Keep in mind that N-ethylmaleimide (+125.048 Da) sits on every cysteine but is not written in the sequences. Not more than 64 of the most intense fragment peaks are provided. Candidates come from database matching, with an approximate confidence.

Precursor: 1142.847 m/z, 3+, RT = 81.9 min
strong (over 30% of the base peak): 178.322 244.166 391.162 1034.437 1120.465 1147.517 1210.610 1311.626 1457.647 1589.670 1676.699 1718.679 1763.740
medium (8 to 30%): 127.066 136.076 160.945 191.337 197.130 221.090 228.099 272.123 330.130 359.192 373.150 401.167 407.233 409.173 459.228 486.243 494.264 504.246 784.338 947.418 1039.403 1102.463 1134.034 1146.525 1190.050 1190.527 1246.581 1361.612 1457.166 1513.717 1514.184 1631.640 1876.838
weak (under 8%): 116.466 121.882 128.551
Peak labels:
1210.610  y10
1311.626  y11 +T
1146.525  y20 2+
1190.050  y21 2+ +S
1457.166  y25 2+
1513.717  y26 2+ +L
330.130  b3 +VDD
401.167  b4 +A
136.076  imm. Y
Hits:
  VDDALYELESPMHDGNQNSTPEYTLSMIEK 0.60
  another sequence or form 0.40
Observed mass: 3425.519 Da

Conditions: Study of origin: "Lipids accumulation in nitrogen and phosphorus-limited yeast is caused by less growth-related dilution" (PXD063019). Species in the dataset: Yarrowia lipolytica and Rhodotorula toruloides. Experimental condition: strain: IFO0880; material: cells; method: label-free data-dependent acquisition, Orbitrap Fusion Lumos. The digest was prepared with trypsin. The peptide ions were fragmented by HCD.